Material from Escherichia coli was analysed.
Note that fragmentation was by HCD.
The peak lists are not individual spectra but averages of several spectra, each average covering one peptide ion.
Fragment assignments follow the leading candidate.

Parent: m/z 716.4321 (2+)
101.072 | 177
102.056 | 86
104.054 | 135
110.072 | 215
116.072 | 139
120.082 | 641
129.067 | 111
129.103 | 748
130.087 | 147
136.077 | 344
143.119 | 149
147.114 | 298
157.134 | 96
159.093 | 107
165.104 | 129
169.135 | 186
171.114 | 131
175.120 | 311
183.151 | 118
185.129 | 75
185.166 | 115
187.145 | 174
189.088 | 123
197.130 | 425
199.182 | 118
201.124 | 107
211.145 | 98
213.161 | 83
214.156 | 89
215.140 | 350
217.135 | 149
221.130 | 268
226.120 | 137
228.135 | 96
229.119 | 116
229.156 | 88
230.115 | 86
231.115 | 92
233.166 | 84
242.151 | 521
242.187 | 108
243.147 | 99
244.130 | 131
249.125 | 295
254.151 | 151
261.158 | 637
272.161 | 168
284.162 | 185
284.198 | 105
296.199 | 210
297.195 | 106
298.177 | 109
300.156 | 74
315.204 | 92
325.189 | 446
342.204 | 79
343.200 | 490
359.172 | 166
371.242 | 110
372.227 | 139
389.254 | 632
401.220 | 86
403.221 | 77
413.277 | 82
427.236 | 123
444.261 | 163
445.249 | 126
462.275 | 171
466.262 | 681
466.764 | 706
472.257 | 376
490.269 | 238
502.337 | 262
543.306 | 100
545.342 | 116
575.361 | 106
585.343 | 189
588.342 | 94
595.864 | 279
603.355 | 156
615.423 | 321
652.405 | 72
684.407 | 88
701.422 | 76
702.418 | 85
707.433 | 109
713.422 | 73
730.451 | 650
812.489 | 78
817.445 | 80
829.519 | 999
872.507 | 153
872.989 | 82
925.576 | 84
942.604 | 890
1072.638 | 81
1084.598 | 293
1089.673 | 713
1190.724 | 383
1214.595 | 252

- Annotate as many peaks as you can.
  101.072 [a2]; 120.082 [imm. F]; 129.067 [b2]; 129.103 [y1-H2O]; 130.087 [y1-NH3]; 143.119 [int. GL-CO]; 147.114 [y1]; 171.114 [int. GL]; 185.166 [int. LV-CO]; 187.145 [int. LT-CO]; 197.130 [int. LT-H2O]; 201.124 [int. DL-CO]; 213.161 [int. LV]; 214.156 [a3]; 215.140 [int. LT]; 221.130 [int. TF-CO]; 229.119 [int. DL]; 231.115 [int. TF-H2O]; 242.151 [b3]; 242.187 [int. IK]; 243.147 [y2-H2O]; 244.130 [y2-NH3]; 249.125 [int. TF]; 254.151 [int. GLT-H2O]; 261.158 [y2]; 272.161 [int. GLT]; 315.204 [a4]; 325.189 [b4-H2O]; 342.204 [int. DLI]; 343.200 [b4]; 371.242 [y3-H2O]; 372.227 [y3-NH3]; 389.254 [y3]; 462.275 [a5]; 472.257 [b5-H2O]; 490.269 [b5]; 502.337 [y4]; 545.342 [y9++]; 575.361 [a6]; 585.343 [b6-H2O]; 595.864 [y10++]; 603.355 [b6]; 615.423 [y5]; 652.405 [y11++]; 684.407 [b7-H2O]; 702.418 [b7]; 707.433 [precursor-H2O++]; 713.422 [y6-NH3]; 730.451 [y6]; 812.489 [y7-NH3]; 817.445 [b8]; 829.519 [y7]; 925.576 [y8-NH3]; 942.604 [y8]; 1072.638 [y9-NH3]; 1089.673 [y9]; 1190.724 [y10]

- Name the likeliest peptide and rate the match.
  - AGLTFLVDLIKNK, probability 99%

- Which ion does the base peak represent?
  m/z 829.519 is due to y7, that is, the last 7 residues (VDLIKNK), charge 1+.